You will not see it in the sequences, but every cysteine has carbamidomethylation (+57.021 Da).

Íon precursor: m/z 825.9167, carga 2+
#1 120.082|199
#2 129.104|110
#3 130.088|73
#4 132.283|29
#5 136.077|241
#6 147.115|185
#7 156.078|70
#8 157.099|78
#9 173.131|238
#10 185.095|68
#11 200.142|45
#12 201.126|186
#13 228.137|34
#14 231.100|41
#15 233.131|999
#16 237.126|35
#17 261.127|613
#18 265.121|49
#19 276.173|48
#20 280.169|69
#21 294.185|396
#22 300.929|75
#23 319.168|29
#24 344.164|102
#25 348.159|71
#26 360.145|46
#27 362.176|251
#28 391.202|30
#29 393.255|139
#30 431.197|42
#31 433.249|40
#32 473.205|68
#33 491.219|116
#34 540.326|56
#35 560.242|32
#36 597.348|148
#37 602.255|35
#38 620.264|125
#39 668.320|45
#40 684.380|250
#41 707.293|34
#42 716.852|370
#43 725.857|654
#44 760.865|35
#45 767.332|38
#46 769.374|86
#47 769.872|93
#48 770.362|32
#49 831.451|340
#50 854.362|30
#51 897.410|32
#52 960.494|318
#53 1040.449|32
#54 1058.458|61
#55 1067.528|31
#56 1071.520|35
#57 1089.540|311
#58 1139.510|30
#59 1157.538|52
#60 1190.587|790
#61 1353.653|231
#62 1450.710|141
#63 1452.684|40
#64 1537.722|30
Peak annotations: y1 +K (147.115); y2 +F (294.185); y3 +V (393.255); y4 +F (540.326); y5 +G (597.348); y6 +S (684.380); y7 +F (831.451); y8 +E (960.494); y9 +E (1089.540); y10 +T (1190.587); y11 +Y (1353.653); y12 +P (1450.710); y12++ (725.857); y13++ +S (769.374); b2 +IS (201.126); y1-H2O (129.104); y1-NH3 (130.088); y2-H2O (276.173); y9-H2O (1071.520); y11-H2O++ (668.320); y12-H2O++ (716.852); y13-NH3++ (760.865); b3-H2O (280.169); a2 (173.131); internal SP-CO (157.099); internal SP (185.095); internal TE (231.100); internal PY-CO (233.131); internal YT-CO (237.126); internal PY (261.127); internal YT (265.121); internal PYT-H2O (344.164); internal SPY (348.159); internal TEE (360.145); internal PYT (362.176); internal SGFV (391.202); internal PYTE (491.219); internal PYTEE (620.264); internal PYTEEF (767.332); F immonium (120.082); Y immonium (136.077); y13++ iso1 (769.872)
Possible sequences:
1. ISPYTEEFSGFVFK (99%)
Modifications: none
Calculated monoisotopic mass: 1649.7977 Da
Precursor mass error: +12.8 ppm
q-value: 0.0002
Protein match: Peptide chain release factor 3 (prfC, A0AAW9K0V8)
Position in protein: 289-302
Taxon: Carnobacterium maltaromaticum
Stretches of unproven order: none

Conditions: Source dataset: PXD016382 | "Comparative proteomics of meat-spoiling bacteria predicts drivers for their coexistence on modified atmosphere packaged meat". The sample: material: bacterial cells; medium: meat simulation medium; time: exponential growth phase. The protease here was trypsin. Instrument: Q Exactive HF-X (fragmentation by HCD).